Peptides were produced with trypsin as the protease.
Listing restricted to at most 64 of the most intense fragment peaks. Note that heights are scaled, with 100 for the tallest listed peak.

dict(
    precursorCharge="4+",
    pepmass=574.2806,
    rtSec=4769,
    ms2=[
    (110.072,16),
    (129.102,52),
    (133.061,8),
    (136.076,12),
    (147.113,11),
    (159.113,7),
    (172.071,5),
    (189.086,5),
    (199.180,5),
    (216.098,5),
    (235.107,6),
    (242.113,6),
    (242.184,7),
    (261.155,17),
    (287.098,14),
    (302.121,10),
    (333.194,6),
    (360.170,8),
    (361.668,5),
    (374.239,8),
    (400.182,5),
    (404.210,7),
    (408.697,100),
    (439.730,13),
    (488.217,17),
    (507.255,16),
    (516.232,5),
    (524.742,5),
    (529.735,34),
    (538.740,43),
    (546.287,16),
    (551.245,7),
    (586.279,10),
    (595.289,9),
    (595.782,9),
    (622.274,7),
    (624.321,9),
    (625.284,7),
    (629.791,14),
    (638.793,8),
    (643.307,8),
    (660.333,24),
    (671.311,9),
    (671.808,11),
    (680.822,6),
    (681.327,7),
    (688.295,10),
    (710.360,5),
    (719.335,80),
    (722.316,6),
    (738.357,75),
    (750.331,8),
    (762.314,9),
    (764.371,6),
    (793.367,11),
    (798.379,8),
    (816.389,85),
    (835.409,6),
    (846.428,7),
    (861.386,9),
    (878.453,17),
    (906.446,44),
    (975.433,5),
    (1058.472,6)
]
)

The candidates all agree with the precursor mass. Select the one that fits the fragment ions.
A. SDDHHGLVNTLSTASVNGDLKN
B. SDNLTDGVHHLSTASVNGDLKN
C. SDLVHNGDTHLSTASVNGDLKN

Answer: A

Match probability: 0.99
Peak identities: 110.07 (imm. H) | 133.06 (y1) | 261.16 (y2) | 287.10 (int. NGD) | 374.24 (y3) | 400.18 (int. NGDL) | 488.22 (b9++) | 529.74 (b10-H2O++) | 538.74 (b10++) | 546.29 (y5) | 586.28 (b11-H2O++) | 595.29 (b11++) | 629.79 (b12-H2O++) | 638.79 (b12++) | 643.31 (y6-NH3) | 660.33 (y6) | 762.31 (b7) | 846.43 (y8) | 861.39 (b8) | 975.43 (b9) | 1058.47 (b10-H2O)